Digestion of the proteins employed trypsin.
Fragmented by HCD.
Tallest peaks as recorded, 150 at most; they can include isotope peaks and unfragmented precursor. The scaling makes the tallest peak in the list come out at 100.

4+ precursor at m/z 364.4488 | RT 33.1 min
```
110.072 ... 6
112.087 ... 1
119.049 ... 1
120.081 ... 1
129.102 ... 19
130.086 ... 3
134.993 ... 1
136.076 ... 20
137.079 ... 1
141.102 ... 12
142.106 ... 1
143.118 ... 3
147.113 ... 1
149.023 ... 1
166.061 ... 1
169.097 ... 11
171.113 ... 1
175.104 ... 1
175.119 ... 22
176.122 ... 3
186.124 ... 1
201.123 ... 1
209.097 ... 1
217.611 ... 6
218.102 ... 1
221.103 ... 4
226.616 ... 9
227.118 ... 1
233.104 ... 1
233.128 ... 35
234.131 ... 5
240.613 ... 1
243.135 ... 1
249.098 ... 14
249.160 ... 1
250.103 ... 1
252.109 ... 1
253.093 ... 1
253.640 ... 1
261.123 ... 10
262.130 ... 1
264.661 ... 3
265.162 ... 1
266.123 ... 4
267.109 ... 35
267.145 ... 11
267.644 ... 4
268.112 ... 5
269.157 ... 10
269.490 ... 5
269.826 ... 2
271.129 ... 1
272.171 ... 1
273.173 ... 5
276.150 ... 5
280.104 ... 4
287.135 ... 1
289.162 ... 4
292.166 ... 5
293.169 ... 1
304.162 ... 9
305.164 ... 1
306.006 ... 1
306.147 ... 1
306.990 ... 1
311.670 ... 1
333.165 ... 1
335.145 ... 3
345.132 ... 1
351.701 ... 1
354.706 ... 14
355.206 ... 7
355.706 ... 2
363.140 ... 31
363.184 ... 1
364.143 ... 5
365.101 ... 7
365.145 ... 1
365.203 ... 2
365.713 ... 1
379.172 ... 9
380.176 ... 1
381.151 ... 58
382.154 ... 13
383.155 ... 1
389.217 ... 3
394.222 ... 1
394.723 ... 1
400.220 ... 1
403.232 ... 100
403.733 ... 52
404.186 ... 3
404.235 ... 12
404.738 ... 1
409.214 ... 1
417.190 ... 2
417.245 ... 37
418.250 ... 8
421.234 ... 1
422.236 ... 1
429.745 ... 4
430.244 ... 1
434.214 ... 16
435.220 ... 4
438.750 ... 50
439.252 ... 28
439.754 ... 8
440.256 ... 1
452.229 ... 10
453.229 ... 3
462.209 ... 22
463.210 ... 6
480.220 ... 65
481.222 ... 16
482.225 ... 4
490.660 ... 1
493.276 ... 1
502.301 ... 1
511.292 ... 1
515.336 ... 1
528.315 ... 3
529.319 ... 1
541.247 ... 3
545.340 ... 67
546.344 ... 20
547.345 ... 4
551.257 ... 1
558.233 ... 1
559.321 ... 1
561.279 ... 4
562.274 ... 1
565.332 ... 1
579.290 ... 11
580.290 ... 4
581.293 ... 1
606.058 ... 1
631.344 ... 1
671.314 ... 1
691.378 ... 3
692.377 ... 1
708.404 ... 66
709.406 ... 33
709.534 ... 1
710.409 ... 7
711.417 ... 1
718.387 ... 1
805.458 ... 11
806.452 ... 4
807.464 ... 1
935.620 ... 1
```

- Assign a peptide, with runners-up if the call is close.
  EHNVVAPYKIER
Estimated confidence: high, 99%

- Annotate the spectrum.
  y1+ 175.119
y2+ 304.162
y3+ 417.245
y4+ 545.340
y4++ 273.173
y5+ 708.404
y5++ 354.706
y6+ 805.458
y6++ 403.232
y6+++ 269.157
y7++ 438.750
b2+ 267.109
b3+ 381.151
b4+ 480.220
b4++ 240.613
b5+ 579.290
y2-NH3+ 287.135
y3-NH3+ 400.220
y4-NH3+ 528.315
y4-NH3++ 264.661
y5-NH3+ 691.378
y6-NH3++ 394.723
y7-H2O++ 429.745
b2-H2O+ 249.098
b4-H2O+ 462.209
b5-H2O+ 561.279
a4+ 452.229
int. AP-CO 141.102
int. VA-CO 143.118
int. AP 169.097
int. VA 171.113
int. PY-CO 233.128
int. IE 243.135
int. HN 252.109
int. PY 261.123
int. YK 292.166
int. PYK 389.217
int. PYKI 502.301
int. PYKIE 631.344
immonium H 110.072
immonium R-NH3 112.087
immonium Y 136.076
immonium Y 13C 137.079
int. AP-CO 13C 142.106
y1+ 13C 176.122
int. PY-CO 13C 234.131
b2-H2O+ 13C 250.103
y4-NH3++ 13C 265.162
b2+ 13C 268.112
y6+++ 13C 269.490
y6+++ 13C2 269.826
int. YK 13C 293.169
y2+ 13C 305.164
y5++ 13C 355.206
y5++ 13C2 355.706
b3+ 13C 382.154
b3+ 13C2 383.155
y6++ 13C 403.733
y6++ 13C2 404.235
y6++ 13C3 404.738
y3+ 13C 418.250
y7-H2O++ 13C 430.244
y7++ 13C 439.252
y7++ 13C2 439.754
y7++ 13C3 440.256
a4+ 13C 453.229
b4-H2O+ 13C 463.210
b4+ 13C 481.222
b4+ 13C2 482.225
y4-NH3+ 13C 529.319
y4+ 13C 546.344
y4+ 13C2 547.345
b5+ 13C 580.290
b5+ 13C2 581.293
y5-NH3+ 13C 692.377
y5+ 13C 709.406
y5+ 13C2 710.409
y5+ 13C3 711.417

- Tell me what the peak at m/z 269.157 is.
  mz=269.157; ion=y6+++; description=the last 6 residues (PYKIER), charge 3+

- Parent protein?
  Protein FAN (NSMAF, Q92636), residues 117 to 128.

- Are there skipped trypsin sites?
  Uncut after K9; total 1.

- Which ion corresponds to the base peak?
  It is y6++ at m/z 403.232: the last 6 residues (PYKIER), charge 2+.